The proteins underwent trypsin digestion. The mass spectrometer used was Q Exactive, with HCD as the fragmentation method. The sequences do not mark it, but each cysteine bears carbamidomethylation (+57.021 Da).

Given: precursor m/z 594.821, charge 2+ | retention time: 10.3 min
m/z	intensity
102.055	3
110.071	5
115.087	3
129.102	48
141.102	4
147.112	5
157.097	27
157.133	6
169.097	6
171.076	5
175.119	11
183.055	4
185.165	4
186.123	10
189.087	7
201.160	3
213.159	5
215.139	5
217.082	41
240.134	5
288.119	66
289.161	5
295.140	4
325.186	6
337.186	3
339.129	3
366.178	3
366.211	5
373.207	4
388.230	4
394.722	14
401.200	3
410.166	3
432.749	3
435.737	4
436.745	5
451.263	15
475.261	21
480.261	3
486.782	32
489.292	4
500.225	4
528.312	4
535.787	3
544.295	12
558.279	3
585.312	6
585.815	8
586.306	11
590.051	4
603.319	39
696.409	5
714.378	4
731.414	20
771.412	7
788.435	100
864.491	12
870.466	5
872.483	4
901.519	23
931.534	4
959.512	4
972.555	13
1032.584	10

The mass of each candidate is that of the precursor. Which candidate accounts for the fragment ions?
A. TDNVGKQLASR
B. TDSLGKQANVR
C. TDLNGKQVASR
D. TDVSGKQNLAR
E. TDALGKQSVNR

Answer: E
b and y ion matches: 5 for A, 6 for B, 5 for C, 5 for D and 18 for E.

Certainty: 0.99
Matched peaks: [(175.119, "y1"), (186.123, "int(GK)"), (189.087, "a2"), (217.082, "b2"), (288.119, "b3"), (289.161, "y2"), (366.211, "y6^2"), (373.207, "a4"), (388.230, "y3"), (394.722, "y7^2"), (401.200, "b4"), (451.263, "y8^2"), (475.261, "y4"), (486.782, "y9^2"), (535.787, "y10-17^2"), (544.295, "y10^2"), (585.312, "y5-18"), (585.815, "prec-18^2"), (586.306, "prec-17^2"), (603.319, "y5"), (714.378, "b7"), (731.414, "y6"), (771.412, "y7-17"), (788.435, "y7"), (901.519, "y8"), (972.555, "y9")]